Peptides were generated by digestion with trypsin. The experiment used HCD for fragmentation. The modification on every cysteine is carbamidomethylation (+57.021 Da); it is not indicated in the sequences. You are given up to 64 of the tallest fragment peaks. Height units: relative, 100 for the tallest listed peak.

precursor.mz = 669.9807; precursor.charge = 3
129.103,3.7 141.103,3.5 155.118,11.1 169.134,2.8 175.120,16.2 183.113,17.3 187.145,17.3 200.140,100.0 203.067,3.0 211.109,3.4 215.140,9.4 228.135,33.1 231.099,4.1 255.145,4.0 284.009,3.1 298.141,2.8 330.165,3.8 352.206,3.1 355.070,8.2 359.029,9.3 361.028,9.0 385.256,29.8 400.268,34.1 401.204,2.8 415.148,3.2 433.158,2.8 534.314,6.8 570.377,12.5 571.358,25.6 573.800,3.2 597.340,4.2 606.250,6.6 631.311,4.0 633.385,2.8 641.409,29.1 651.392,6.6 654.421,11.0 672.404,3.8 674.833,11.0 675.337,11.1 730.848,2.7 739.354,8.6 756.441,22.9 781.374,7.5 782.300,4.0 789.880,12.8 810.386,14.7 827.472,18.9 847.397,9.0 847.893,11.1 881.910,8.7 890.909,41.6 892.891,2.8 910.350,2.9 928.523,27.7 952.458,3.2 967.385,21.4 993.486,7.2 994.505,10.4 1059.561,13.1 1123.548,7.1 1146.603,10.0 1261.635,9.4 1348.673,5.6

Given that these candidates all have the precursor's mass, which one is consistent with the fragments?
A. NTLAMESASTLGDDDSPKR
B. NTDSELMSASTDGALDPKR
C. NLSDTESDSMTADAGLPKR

C
The matched b and y ions number 5 for A, 6 for B and 19 for C.

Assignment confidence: 99%
Peaks accounted for: 175.120 is y1+, 400.268 is y3+, 570.377 is y5+, 641.409 is y6+, 756.441 is y7+, 827.472 is y8+, 928.523 is y9+, 1059.561 is y10+, 1146.603 is y11+, 573.800 is y11++, 1261.635 is y12+, 631.311 is y12++, 1348.673 is y13+, 674.833 is y13++, 739.354 is y14++, 789.880 is y15++, 847.397 is y16++, 890.909 is y17++, 228.135 is b2+, 730.848 is y14-NH3++, 781.374 is y15-NH3++, 881.910 is y17-H2O++, 211.109 is b2-NH3+, 298.141 is b3-NH3+, 200.140 is a2+, 203.067 is int(SD), 231.099 is int(TE), 433.158 is int(SDTE), 675.337 is y13++ M+1, 847.893 is y16++ M+1